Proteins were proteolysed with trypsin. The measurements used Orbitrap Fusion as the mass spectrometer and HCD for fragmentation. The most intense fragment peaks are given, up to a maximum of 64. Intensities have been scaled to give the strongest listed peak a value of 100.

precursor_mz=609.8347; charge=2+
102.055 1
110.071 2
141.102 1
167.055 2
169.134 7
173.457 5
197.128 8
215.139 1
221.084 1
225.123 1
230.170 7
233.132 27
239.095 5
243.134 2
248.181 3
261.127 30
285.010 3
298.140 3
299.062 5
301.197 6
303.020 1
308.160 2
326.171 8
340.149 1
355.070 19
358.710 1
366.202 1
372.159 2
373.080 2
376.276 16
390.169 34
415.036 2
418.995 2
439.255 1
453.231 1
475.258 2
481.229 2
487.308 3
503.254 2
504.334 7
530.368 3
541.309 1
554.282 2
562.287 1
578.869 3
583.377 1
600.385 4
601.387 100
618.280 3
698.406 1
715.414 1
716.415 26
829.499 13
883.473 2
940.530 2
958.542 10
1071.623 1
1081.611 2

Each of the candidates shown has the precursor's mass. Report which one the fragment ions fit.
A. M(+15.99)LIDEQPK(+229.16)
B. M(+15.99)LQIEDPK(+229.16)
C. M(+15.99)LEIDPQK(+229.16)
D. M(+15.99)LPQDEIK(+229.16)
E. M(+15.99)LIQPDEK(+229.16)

Answer: C

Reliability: near certain, 99%
Assignments: y(3) = 601.39 | b(3) = 390.17 | b(2) = 261.13 | a(2) = 233.13 | y(4) = 716.42 | y(1) = 376.28 | y(5) = 829.50 | y(6) = 958.54 | b(3)-CH4SO = 326.17 | b(2)-CH4SO = 197.13 | cleaved tag = 230.17 | y(2) = 504.33 | b(5) = 618.28 | y(2)-NH3 = 487.31 | b(3)-H2O = 372.16 | b(4) = 503.25 | y(6)-H2O = 940.53 | b(5)-CH4SO = 554.28 | a(4) = 475.26 | internal LE = 243.13 | b(4)-CH4SO = 439.26 | y(4)-H2O = 698.41 | internal LE-CO = 215.14 | imm E = 102.06 | y(3)-H2O = 583.38 | internal LE-H2O = 225.12 | y(7) = 1071.62 | y(4)^2+ = 358.71